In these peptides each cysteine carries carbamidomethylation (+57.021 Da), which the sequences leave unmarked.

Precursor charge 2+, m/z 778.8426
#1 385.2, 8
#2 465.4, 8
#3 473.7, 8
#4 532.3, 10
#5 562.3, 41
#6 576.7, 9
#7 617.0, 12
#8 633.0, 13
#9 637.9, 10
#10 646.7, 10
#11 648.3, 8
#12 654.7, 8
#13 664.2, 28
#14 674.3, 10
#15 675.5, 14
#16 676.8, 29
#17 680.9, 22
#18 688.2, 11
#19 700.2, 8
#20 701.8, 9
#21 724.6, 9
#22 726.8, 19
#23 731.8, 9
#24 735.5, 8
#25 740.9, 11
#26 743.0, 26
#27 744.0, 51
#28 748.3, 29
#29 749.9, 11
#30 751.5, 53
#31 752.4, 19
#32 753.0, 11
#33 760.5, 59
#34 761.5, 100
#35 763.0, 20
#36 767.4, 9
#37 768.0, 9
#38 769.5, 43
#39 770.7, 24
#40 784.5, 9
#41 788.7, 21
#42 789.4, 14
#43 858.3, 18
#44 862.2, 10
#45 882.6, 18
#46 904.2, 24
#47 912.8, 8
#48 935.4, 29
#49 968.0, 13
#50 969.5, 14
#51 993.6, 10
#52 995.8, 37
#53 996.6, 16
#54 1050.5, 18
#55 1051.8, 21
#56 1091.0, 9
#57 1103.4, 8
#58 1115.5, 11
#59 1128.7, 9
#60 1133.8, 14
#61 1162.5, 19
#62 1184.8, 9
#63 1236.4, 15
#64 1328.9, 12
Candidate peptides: {"DDFEDFLIEEER": 0.99}
Calculated mass: 1555.6678 Da
Precursor mass error: +1.8 ppm
Share of listed intensity explained: 26%
Bonds covered: 5 of 11
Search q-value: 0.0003
Organism: Ceratopteris richardii
Observed mass: 1555.671 Da
Matched peaks: 562.3 = y_4, 664.2 = y_10²⁺, 675.5 = y_5, 751.5 = b_6-H2O, 752.4 = b_6-H2O isotope, 769.5 = b_6, 788.7 = y_6, 882.6 = b_7, 995.8 = b_8, 996.6 = b_8 isotope, 1050.5 = y_8

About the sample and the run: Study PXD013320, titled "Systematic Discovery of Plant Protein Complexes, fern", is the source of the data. Species: Ceratopteris richardii. Experimental condition: run type: fraction series; material: frond extract; extract: native extract, size exclusion chromatography. The proteins had been digested by trypsin. Data were collected on Orbitrap Fusion. Fragment m/z values are accurate only to about 0.5.